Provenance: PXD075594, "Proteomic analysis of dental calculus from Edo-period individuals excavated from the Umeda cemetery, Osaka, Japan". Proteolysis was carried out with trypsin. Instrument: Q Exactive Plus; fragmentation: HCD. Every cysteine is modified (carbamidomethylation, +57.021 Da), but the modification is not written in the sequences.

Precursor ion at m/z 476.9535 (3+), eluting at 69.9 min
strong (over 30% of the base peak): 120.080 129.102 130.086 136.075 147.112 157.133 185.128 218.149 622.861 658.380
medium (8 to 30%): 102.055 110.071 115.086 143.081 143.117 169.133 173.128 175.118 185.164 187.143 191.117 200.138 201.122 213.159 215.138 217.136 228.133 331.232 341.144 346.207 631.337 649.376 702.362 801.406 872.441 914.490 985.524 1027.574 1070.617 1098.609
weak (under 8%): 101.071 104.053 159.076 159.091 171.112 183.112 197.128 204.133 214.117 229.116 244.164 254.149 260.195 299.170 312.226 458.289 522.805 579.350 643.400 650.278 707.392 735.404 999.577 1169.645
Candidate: LASLESREVLLAK
Certainty: high
Competing matches: -
Modifications: none
Chemical formula: C63H113N17O20
Calculated mass: 1427.8348 Da
Intensity explained: 58%
Residues the ladder does not order: E5-V9
Assignments:
* 147.112 = y1
* 218.149 = y2
* 331.232 = y3
* 522.805 = y9(2+)
* 579.350 = y10(2+)
* 622.861 = y11(2+)
* 658.380 = y12(2+)
* 185.128 = b2
* 985.524 = b9
* 1098.609 = b10
* 129.102 = y1-18
* 130.086 = y1-17
* 200.138 = y2-18
* 201.122 = y2-17
* 1027.574 = y9-17
* 649.376 = y12-18(2+)
* 254.149 = b3-18
* 157.133 = a2
* 244.164 = a3
* 1070.617 = a10
* 159.076 = int. AS
* 185.164 = int. VL-28
* 213.159 = int. VL
* 229.116 = int. EV
* 102.055 = imm E